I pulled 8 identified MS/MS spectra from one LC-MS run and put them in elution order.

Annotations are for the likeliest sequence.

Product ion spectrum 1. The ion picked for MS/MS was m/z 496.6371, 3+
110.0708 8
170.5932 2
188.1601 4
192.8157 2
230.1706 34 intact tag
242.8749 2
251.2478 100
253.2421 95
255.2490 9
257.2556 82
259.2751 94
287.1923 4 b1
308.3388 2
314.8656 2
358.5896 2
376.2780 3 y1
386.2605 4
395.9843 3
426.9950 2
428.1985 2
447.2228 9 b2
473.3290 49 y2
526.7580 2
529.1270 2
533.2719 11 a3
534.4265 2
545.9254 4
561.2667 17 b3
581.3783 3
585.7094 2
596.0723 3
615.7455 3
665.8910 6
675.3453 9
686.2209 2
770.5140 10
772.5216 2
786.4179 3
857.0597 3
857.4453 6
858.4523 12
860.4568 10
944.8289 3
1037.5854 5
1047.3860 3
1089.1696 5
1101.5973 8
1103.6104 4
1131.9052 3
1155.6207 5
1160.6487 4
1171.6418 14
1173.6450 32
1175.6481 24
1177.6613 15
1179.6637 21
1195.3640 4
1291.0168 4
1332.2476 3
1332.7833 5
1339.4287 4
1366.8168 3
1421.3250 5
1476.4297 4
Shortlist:
* (+229.16)-GC(+57.02)NPK(+229.16)PK(+229.16) 0.90
Elemental formula: C57[13C]12H117N14[15N]3O16S
Bonds covered: 5 of 6
Order not fixed by the main ion series: P4-K5

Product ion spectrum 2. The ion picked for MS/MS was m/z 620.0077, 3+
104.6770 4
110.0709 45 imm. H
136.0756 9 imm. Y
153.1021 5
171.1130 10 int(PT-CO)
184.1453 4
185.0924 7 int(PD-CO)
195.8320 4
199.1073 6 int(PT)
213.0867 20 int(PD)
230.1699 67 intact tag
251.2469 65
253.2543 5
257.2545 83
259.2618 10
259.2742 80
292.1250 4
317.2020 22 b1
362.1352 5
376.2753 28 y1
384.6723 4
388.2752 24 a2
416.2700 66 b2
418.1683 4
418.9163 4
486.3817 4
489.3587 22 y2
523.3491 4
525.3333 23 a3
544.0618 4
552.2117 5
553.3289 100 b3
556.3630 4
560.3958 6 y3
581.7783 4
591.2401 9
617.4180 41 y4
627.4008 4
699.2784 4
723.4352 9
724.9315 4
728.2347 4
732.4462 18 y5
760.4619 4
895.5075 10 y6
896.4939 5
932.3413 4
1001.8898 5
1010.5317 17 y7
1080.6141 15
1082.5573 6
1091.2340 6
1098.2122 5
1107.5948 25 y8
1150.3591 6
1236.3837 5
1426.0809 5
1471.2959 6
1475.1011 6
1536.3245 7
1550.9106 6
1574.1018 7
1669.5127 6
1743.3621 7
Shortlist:
* (+229.16)-SVHPTPDYDGAIK(+229.16) 0.99
Elemental formula: C78[13C]8H134N18[15N]2O25
Bonds covered: 11 of 12
Order not fixed by the main ion series: P4-T5

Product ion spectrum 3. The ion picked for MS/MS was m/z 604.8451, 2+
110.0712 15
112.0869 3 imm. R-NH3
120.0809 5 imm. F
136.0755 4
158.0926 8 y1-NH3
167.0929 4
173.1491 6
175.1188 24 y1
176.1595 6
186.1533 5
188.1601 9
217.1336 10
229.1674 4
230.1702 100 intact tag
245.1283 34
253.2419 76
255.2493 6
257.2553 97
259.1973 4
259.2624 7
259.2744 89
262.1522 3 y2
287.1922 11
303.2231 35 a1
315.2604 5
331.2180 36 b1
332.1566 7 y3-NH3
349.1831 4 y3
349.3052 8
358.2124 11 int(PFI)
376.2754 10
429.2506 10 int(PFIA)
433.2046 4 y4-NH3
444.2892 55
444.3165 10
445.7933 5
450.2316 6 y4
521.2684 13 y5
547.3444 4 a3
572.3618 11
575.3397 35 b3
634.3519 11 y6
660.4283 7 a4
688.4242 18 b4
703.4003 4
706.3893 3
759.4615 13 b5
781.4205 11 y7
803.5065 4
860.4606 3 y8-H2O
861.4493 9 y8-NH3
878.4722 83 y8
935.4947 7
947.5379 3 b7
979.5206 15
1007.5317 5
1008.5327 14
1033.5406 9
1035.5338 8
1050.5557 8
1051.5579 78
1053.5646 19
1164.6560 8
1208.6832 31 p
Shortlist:
* (+229.16)-TPFIATSSR 0.99
Elemental formula: C51[13C]4H90N13[15N]O16
Bonds covered: 8 of 8
Order not fixed by the main ion series: none

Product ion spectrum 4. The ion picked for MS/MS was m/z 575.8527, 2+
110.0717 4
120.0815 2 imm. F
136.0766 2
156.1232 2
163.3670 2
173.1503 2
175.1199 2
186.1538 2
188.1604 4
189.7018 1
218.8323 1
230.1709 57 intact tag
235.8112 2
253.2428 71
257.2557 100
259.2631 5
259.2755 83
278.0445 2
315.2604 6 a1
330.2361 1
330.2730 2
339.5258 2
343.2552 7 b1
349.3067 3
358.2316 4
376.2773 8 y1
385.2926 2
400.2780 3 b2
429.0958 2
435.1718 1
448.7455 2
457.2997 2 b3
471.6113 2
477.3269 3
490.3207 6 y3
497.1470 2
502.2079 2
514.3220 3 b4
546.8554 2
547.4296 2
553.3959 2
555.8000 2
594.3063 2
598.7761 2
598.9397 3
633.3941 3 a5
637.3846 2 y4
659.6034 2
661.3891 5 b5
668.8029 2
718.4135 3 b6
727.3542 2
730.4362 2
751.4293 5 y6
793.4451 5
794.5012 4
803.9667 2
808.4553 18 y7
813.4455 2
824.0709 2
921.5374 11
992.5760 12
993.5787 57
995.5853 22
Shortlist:
* (+229.16)-LGGGFGGK(+229.16) 0.90
Elemental formula: C47[13C]8H89N11[15N]2O13
Bonds covered: 7 of 7
Order not fixed by the main ion series: none

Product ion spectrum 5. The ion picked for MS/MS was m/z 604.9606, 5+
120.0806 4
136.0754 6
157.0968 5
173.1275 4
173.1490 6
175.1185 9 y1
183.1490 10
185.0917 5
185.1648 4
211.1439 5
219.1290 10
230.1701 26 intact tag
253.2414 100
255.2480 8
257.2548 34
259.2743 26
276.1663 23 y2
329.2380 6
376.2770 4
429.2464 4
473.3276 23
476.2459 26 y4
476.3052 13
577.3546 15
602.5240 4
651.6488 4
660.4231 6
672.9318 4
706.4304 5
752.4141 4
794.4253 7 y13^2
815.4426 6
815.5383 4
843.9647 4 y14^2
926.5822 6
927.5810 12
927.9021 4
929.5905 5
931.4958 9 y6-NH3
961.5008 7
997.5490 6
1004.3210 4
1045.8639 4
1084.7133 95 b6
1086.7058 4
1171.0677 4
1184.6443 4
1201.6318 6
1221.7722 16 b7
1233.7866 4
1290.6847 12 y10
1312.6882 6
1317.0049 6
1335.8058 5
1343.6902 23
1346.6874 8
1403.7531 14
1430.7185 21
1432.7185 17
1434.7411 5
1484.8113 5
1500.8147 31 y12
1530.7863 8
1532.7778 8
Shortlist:
* (+229.16)-K(+229.16)IGLVDHIVSPLGDGLK(+229.16)DAETR 0.90
Elemental formula: C126[13C]12H233N32[15N]3O39
Bonds covered: 9 of 21
Order not fixed by the main ion series: K1-D6, P11-L12, G13-D18, A19-E20

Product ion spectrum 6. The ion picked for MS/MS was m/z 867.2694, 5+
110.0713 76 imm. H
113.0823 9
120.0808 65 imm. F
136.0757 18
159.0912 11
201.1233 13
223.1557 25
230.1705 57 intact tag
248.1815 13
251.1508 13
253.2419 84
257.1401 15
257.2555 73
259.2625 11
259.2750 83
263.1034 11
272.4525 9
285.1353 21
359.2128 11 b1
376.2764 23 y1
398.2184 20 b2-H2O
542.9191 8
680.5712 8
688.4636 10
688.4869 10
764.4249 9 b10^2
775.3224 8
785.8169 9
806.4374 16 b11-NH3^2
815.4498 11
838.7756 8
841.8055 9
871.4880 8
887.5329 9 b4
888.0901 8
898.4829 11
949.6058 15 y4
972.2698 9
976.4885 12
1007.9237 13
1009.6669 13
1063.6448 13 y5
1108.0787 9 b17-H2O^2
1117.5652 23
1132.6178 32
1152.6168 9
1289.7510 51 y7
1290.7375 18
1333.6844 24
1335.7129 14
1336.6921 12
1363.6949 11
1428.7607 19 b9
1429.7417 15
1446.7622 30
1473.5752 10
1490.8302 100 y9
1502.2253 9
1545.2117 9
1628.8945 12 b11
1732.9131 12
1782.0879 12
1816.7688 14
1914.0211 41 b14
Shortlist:
* (+229.16)-EGNK(+229.16)PESIDVTVADFDGVLFHISNPENDK(+229.16)TK(+229.16) 0.90
Elemental formula: C181[13C]16H311N43[15N]4O61
Bonds covered: 11 of 30
Order not fixed by the main ion series: G2-K4, P5-D9, V12-D14, F15-I22, S23-N24, P25-E26, D28-T30

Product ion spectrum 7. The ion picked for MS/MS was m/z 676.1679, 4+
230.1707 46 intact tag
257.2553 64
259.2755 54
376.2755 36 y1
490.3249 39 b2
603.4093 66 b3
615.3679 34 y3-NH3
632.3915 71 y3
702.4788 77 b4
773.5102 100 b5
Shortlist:
* (+229.16)-LFLVALEEDK(+229.16)LQIVQQK(+229.16) 0.90
Elemental formula: C117[13C]12H216N25[15N]3O33
Bonds covered: 6 of 16
Order not fixed by the main ion series: L1-F2, L6-V14

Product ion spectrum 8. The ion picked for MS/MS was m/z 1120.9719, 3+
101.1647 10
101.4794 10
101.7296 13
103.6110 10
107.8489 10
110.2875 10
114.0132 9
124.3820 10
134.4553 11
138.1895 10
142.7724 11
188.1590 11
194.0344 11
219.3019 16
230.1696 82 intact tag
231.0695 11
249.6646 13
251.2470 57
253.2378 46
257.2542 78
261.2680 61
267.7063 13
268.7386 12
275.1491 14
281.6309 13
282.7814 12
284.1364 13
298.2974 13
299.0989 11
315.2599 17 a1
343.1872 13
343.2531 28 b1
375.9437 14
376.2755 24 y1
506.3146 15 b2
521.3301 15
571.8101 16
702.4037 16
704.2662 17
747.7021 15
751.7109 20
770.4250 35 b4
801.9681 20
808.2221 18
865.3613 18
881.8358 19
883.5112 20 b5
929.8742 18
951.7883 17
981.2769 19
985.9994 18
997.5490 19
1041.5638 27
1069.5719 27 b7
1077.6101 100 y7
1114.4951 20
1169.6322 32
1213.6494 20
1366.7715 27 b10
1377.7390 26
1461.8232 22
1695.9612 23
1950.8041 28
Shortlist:
* (+229.16)-LYTYIGEVVVSVNPYK(+229.16)PVDIYNK(+229.16) 0.90
Elemental formula: C151[13C]12H253N30[15N]3O42
Bonds covered: 8 of 22
Order not fixed by the main ion series: T3-Y4, G6-E7, S11-K16, P17-N22

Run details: Derived from Mytilus galloprovincialis. Gill proteins extracted in urea/thiourea/CHAPS, pooled (4 gills), acetone-precipitated, reduced, alkylated, trypsin-digested, TMT6plex-labelled, high-pH reversed-phase fractionated (8 fractions); nanoLC-MS/MS on an LTQ Orbitrap Elite. Conditions of this sample: run type: fraction series; material: gills; mixed conditions: control, solvent control (acetone) and TDCPP 10 µg/L at 7 and 28 days; extract: high pH reversed-phase peptide fraction; fraction: fraction 7. Proteolytic enzyme: trypsin. Analysis was carried out on LTQ Orbitrap Elite.